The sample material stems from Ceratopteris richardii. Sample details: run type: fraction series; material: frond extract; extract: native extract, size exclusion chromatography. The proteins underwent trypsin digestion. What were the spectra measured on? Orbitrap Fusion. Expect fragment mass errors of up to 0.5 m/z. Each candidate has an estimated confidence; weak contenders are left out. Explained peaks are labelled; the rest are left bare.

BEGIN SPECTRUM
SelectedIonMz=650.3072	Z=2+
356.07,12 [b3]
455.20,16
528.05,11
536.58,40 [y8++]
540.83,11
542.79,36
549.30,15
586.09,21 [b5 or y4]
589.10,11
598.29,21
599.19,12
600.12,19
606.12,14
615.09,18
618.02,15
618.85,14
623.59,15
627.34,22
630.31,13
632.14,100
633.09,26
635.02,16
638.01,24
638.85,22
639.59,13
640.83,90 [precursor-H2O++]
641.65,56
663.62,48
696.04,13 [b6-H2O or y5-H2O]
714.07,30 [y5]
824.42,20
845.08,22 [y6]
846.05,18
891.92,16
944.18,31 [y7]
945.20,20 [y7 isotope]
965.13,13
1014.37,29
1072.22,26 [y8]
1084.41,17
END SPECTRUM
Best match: NLQVMQEM(ox)YK
Posterior probability: 0.95
PTMs: oxidation on M8
Elemental formula: C55H90N14O18S2
Bonds covered: 4 of 9
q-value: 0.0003
From protein: phosphoenolpyruvate carboxylase (KP509_20G053500, A0A8T2SG43)
Location: 815-824
Protein's organism: Ceratopteris richardii
Observed mass: 1298.600 Da